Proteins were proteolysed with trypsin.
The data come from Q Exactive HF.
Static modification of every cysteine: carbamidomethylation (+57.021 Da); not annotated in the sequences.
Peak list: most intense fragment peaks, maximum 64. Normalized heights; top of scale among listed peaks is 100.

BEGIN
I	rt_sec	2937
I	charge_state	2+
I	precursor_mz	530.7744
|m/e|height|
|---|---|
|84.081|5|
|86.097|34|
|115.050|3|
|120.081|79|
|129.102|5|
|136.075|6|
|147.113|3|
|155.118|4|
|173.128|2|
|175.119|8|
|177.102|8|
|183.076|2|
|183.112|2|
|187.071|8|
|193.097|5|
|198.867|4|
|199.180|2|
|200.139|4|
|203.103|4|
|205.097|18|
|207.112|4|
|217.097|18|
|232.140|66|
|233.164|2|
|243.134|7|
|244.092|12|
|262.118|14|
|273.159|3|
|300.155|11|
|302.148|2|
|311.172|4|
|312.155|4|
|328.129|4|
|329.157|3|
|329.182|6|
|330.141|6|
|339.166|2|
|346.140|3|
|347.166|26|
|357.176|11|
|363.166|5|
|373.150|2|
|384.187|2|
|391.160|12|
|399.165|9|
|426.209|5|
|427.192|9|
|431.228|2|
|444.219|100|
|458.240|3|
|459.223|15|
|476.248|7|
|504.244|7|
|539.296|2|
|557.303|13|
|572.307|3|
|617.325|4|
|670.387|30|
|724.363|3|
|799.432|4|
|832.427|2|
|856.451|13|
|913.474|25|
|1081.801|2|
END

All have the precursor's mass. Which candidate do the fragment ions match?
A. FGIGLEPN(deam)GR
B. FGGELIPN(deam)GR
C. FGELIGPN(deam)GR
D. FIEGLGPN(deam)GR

(B)
Looking at matched b and y ions, we get 8 for A, 14 for B, 8 for C and 6 for D.

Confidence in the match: 0.99
Annotated peaks: Imm-L/I (86.097) | int. GG (115.050) | Imm-F (120.081) | y1 (175.119) | a2 (177.102) | int. GE (187.071) | b2 (205.097) | y2 (232.140) | int. EL (243.134) | int. GGE (244.092) | b3 (262.118) | int. GEL (300.155) | y3-H2O (329.157) | y3-NH3 (330.141) | y3 (347.166) | int. GGEL (357.176) | a4 (363.166) | b4-H2O (373.150) | b4 (391.160) | y4-H2O (426.209) | y4-NH3 (427.192) | y4 (444.219) | a5 (476.248) | b5 (504.244) | y5 (557.303) | b6 (617.325) | y6 (670.387) | y7 (799.432) | y8 (856.451) | y9 (913.474)